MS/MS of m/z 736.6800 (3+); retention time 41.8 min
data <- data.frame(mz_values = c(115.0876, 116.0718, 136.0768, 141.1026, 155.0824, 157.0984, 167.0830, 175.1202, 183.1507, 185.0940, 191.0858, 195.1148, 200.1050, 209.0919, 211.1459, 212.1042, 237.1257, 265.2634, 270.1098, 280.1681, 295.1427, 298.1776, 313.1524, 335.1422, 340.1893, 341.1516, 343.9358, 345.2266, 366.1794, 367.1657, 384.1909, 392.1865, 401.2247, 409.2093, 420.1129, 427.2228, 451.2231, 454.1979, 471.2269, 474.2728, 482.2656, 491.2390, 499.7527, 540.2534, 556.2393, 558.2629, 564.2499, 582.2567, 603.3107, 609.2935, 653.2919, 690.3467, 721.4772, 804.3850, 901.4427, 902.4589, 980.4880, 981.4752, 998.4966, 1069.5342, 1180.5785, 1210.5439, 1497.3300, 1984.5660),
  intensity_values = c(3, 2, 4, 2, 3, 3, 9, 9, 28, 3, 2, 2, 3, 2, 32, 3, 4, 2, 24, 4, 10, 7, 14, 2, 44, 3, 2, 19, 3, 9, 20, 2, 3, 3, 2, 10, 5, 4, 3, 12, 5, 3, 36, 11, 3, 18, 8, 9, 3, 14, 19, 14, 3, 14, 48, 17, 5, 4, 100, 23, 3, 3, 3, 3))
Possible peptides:
- MSPLEPGDPSQAPPNSEEGLR, probability 90%
Calculated mass: 2207.0165 Da; Mass error: +0.8 ppm; Matched intensity: 84%; Cleavages seen: 10 of 20; Protein's organism: Homo sapiens; Precursor neutral mass: 2207.018 Da; Residues whose order the peaks leave open: M1-E5, P6-Q11, G19-L20
Annotation: 175.1202 -> y1 | 345.2266 -> y3 | 474.2728 -> y4 | 603.3107 -> y5 | 690.3467 -> y6 | 804.3850 -> y7 | 901.4427 -> y8 | 451.2231 -> y8^2 | 998.4966 -> y9 | 499.7527 -> y9^2 | 1069.5342 -> y10 | 558.2629 -> b5 | 1210.5439 -> b12 | 980.4880 -> y9-18 | 981.4752 -> y9-17 | 491.2390 -> y9-17^2 | 540.2534 -> b5-18 | 191.0858 -> a2 | 155.0824 -> internal-PG | 157.0984 -> internal-SP-28 | 167.0830 -> internal-SP-18 | 183.1507 -> internal-PL-28 | 185.0940 -> internal-SP | 195.1148 -> internal-PP | 200.1050 -> internal-QA | 211.1459 -> internal-PL | 212.1042 -> internal-PN | 270.1098 -> internal-PGD | 280.1681 -> internal-SPL-18 | 295.1427 -> internal-PSQ-18 | 298.1776 -> internal-SPL | 313.1524 -> internal-PSQ | 340.1893 -> internal-PLE | 367.1657 -> internal-PGDP | 384.1909 -> internal-PSQA | 427.2228 -> internal-SPLE | 454.1979 -> internal-PGDPS | 582.2567 -> internal-PGDPSQ | 609.2935 -> internal-PLEPGD

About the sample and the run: The sample under study is from Homo sapiens. Fragmentation method: HCD.